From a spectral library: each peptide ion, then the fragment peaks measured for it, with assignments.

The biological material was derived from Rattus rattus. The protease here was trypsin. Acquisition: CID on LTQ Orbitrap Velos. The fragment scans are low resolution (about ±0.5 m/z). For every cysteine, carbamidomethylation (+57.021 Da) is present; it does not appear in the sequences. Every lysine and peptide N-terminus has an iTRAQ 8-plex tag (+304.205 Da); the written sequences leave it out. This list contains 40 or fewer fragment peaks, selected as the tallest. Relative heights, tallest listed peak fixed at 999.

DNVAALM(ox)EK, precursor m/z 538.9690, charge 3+
911.61 (66)[y5] 889.60 (140)[b6+i] 888.59 (450)[b6] 840.64 (116)[y4] 776.47 (273)[b5+i] 775.50 (947)[b5] 774.84 (74) 728.46 (150)[y3+i]
727.46 (635)[y3] 705.44 (99)[b4+i] 704.45 (446)[b4] 699.43 (156) 698.77 (253) 697.70 (92) 656.02 (397) 633.39 (272)[b3]
583.34 (96) 582.69 (129) 581.40 (147)[y2+i] 580.38 (999)[y2] 562.44 (140)[y2-H2O] 506.11 (125) 504.96 (79) 456.43 (165)[y5^2]
452.34 (138)[y1+i] 451.38 (821)[y1] 444.94 (692)[b6^2] 421.39 (98) 420.70 (304)[y4^2] 390.27 (82) 388.41 (307)[b5^2] 364.37 (252)[y3^2]
352.82 (234)[b4^2] 332.25 (85) 317.15 (70)[b3^2] 283.13 (76) 281.26 (68) 277.16 (99) 219.19 (119) 201.18 (121)
Confidence: confident

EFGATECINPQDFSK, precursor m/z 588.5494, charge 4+
1008.47 (54) 939.59 (46)[b6] 825.61 (61) 800.53 (157)[y4] 782.51 (51) 771.68 (46)[y10^2] 709.46 (145)[b4] 707.51 (88)
686.64 (74)[y3+i] 685.47 (195)[y3] 655.84 (54) 655.18 (293) 654.26 (42) 640.85 (56) 638.37 (78)[b3] 626.67 (93)[y8^2]
618.50 (91) 561.82 (42) 553.19 (86) 550.50 (54)[b7^2] 541.69 (77) 539.42 (154)[y2+i] 538.33 (999)[y2] 537.39 (65)
513.33 (194)[y6^2] 495.78 (47) 488.15 (43) 461.39 (48) 455.40 (110) 452.43 (132)[y1+i] 451.39 (938)[y1] 434.36 (170)[b1]
396.91 (43) 350.35 (48) 342.35 (97) 341.28 (358) 324.23 (73) 226.18 (182)[y1^2] 219.34 (46) 201.14 (121)
Confidence: confident

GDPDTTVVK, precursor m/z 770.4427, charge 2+
1255.74 (39) 1236.80 (152) 1235.84 (211) 1234.78 (64) 1217.63 (54) 1089.79 (37)[b8] 1064.88 (231)[y7+i] 1063.76 (512)[y7]
1062.82 (62) 1045.69 (67)[y7-H2O] 991.57 (39) 990.81 (91)[b7] 972.69 (63)[b7-H2O] 945.61 (39) 873.65 (42)[b6-H2O] 855.57 (38)
851.57 (112)[y5] 821.49 (40) 817.81 (36) 809.59 (38) 790.58 (94)[b5] 717.62 (34) 716.39 (40) 706.66 (39)
705.47 (69) 698.54 (75) 689.48 (163)[b4] 649.53 (53)[y3] 592.42 (35) 565.57 (56) 553.42 (35) 550.48 (122)[y2]
499.98 (42) 478.34 (103)[b2+i] 477.30 (999)[b2] 451.42 (213)[y1] 405.53 (37) 377.26 (47) 362.37 (112)[b1] 329.27 (44)
Confidence: confident